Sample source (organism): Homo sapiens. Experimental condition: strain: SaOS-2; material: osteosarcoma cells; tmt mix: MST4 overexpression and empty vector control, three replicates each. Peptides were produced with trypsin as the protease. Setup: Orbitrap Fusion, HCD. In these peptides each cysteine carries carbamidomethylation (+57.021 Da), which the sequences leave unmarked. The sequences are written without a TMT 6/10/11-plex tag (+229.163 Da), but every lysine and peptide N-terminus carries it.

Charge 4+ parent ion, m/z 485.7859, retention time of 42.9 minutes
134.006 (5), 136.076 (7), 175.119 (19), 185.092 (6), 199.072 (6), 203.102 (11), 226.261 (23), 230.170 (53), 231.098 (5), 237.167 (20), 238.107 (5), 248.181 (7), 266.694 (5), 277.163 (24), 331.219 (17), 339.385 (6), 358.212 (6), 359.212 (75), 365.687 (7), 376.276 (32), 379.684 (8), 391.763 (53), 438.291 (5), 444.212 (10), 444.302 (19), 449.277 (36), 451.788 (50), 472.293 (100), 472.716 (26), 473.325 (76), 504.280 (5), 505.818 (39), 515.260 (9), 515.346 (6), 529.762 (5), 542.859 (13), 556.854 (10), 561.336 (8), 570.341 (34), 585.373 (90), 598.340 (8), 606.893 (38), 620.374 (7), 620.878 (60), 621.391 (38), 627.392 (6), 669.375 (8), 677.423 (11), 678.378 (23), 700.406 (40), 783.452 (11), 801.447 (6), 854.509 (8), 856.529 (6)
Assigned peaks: 472.293 b_2; 585.373 b_3; 359.212 b_1; 230.170 tag ion; 391.763 y_4++; 700.406 b_4; 505.818 y_6++; 449.277 y_5++; 570.341 y_7++; 678.378 y_9++; 444.302 a_2; 175.119 y_1; 331.219 a_1; 203.102 int(TE-CO); 783.452 b_5-H2O; 561.336 y_7-H2O++; 669.375 y_9-H2O++; 801.447 b_5; 515.346 y_2-NH3; 266.694 y_2++; 231.098 int(TE)
Rank 1: ELLDTELDLHKR - very high
Monoisotopic mass: 1939.1144 Da
Mass error: +0.0 ppm
Bond coverage: 10 of 11
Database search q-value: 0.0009
Protein match: RNA-binding protein 27 (RBM27, Q9P2N5)
Residues: 901-912
Neutral mass: 1939.114 Da
Stretches of unproven order: L9-H10